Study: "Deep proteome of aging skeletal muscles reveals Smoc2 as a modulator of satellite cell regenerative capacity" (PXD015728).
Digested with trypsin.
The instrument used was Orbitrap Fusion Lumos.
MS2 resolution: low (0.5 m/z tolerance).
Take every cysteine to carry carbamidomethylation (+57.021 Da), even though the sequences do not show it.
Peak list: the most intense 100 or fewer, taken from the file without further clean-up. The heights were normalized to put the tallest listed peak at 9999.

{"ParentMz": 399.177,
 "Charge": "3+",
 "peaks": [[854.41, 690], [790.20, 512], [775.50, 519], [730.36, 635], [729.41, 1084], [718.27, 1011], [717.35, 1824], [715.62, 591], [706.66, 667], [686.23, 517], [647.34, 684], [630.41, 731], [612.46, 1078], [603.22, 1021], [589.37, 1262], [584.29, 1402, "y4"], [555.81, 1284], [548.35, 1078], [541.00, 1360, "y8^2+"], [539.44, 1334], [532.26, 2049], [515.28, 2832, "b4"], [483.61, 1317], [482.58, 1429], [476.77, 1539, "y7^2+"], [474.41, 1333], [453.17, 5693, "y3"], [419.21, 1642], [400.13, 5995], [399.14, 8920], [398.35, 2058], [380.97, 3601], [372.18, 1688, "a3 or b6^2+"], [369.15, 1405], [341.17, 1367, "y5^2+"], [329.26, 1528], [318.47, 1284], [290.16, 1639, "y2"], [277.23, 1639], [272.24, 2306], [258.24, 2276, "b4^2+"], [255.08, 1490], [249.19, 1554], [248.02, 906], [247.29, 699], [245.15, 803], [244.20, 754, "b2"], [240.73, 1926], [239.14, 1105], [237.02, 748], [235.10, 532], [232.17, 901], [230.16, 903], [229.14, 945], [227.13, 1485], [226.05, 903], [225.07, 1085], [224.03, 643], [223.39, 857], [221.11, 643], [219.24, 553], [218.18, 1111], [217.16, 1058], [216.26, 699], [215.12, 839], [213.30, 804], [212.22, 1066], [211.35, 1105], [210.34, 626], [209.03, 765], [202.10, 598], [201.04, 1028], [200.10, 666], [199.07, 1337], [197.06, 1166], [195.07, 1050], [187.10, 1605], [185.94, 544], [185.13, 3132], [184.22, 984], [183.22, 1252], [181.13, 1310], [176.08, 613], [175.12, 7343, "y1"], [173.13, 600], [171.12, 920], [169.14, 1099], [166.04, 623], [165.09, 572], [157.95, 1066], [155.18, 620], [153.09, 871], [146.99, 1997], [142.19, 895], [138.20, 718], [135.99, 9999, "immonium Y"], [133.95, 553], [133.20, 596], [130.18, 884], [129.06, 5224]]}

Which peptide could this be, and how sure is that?
DQRDPMYDR (prob. 99%)

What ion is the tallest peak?
Peak m/z 135.99 -> immonium Y: the immonium ion of tyrosine.